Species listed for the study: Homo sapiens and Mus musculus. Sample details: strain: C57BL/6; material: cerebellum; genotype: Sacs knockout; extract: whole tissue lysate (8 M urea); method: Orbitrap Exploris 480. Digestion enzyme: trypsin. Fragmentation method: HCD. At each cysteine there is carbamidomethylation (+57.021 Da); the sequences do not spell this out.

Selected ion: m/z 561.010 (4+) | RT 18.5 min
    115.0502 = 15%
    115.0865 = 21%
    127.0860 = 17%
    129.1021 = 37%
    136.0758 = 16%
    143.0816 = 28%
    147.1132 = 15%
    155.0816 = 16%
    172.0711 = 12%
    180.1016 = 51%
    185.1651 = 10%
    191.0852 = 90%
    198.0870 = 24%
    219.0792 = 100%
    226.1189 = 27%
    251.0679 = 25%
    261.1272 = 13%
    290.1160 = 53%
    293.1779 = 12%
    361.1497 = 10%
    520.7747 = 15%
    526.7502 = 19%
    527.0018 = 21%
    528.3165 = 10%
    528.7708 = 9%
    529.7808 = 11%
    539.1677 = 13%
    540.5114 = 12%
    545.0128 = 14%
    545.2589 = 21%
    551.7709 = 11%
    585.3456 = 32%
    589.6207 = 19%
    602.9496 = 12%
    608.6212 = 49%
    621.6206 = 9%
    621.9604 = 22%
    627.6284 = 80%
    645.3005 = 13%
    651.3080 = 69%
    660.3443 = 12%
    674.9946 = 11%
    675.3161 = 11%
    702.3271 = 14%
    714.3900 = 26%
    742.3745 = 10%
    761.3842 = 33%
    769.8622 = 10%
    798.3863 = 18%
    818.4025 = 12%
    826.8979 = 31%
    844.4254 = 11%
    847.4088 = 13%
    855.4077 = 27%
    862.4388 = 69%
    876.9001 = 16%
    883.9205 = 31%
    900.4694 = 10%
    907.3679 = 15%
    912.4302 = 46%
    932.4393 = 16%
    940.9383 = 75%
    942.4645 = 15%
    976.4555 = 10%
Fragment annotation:
y1: 147.1132
y5: 528.3165
y6: 585.3456
y6(2+): 293.1779
y7: 714.3900
y10: 942.4645
y16(2+): 798.3863
y17(2+): 826.8979
y18(2+): 855.4077
y19(2+): 883.9205
y19(3+): 589.6207
y20(2+): 912.4302
y20(3+): 608.6212
y21(2+): 940.9383
y21(3+): 627.6284
y22(2+): 976.4555
y22(3+): 651.3080
y23(3+): 674.9946
b2: 219.0792
b3: 290.1160
b4: 361.1497
y1-H2O: 129.1021
b2-CH4SO: 155.0816
b3-CH4SO: 226.1189
a2: 191.0852
parent-CH4SO(4+): 545.0128
internal GG: 115.0502
internal AA-CO: 115.0865
internal AA: 143.0816
internal GN: 172.0711
Imm-Y: 136.0758
parent-CH4SO(4+) M+1: 545.2589
Top hit: M[Oxidation]AAAGGGGGGGRYYGGGNEGGRAPK
Probability correct: 0.99
Modifications: oxidation on M1
Calculated monoisotopic mass: 2240.0141 Da
Intensity explained: 65%
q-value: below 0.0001
Protein: Heterogeneous nuclear ribonucleoprotein L (Hnrnpl, Q8R081)
Position in protein: 35-59
Species: Mus musculus